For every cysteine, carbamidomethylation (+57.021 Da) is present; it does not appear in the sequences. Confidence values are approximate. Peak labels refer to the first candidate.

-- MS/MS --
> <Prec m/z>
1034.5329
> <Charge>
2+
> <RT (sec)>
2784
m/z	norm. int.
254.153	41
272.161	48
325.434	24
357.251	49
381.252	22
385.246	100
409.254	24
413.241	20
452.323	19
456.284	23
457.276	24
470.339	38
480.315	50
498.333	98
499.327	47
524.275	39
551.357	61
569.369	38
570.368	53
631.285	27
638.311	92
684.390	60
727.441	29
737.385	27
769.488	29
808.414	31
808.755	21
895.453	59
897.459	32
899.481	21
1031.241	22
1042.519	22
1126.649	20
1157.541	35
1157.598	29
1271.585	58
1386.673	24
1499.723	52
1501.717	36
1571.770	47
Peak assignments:
mz,ion
385.246,b4
498.333,b5
638.311,y5
551.357,b6-H2O
684.390,b7
895.453,y8
1271.585,y11
1499.723,y13
480.315,b5-H2O
357.251,a4
272.161,b3
254.153,b3-H2O
524.275,y4
569.369,b6
1157.541,y10
808.414,y7
737.385,y6
1042.519,y9
413.241,int LLAD
Best hit: ATVLLADINDFSAVNDVYK, probability 0.99
Formula: C93H146N22O31; Calculated mass: 2067.0524 Da; Residues whose order the peaks leave open: A1-V3, D16-K19

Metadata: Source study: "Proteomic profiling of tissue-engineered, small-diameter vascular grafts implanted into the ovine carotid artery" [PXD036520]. The origin of the sample is Ovis aries. Protein cleavage by trypsin. The instrument in this experiment was timsTOF Pro.